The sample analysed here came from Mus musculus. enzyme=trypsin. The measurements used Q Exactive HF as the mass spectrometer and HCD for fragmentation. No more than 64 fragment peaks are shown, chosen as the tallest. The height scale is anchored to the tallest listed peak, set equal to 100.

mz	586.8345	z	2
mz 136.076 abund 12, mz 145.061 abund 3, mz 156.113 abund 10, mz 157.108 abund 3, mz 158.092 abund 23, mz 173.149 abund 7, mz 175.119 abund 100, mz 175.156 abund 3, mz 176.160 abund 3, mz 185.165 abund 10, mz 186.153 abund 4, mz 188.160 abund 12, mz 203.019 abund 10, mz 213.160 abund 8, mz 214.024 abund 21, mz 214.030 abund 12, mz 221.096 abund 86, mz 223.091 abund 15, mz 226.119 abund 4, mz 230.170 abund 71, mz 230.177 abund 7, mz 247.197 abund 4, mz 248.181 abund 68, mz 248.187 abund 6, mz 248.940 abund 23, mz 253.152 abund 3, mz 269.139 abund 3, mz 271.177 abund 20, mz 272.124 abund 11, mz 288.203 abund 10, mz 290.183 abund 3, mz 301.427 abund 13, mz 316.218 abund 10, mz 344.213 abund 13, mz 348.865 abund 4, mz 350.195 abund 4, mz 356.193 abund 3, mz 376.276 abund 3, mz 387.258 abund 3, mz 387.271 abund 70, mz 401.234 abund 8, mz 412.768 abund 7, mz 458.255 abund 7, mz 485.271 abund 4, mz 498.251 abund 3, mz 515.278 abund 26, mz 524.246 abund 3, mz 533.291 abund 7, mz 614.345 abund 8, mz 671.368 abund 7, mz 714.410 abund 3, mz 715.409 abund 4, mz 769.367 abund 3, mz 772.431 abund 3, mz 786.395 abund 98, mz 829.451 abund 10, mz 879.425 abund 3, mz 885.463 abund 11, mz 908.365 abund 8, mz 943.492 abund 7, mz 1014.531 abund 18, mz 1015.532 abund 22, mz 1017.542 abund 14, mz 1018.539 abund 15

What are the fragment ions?
y1	175.119
y2	288.203
y3	387.271
y7	715.409
y8	772.431
y9	829.451
b1	344.213
b2	401.234
b3	458.255
b4	515.278
b5	614.345
b6	671.368
b7	786.395
b8	885.463
y1-18	157.108
y1-17	158.092
y2-17	271.177
y4-17	485.271
b4-17	498.251
b7-17	769.367
a1	316.218
int VL-28	185.165
int VL	213.160
int VGD	272.124
tag ion	230.170

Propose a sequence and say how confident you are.
* [TMT6plex]-NGGGVGDVLR: near certain, 99%

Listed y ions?
y1, y2, y3, y7, y8 and y9.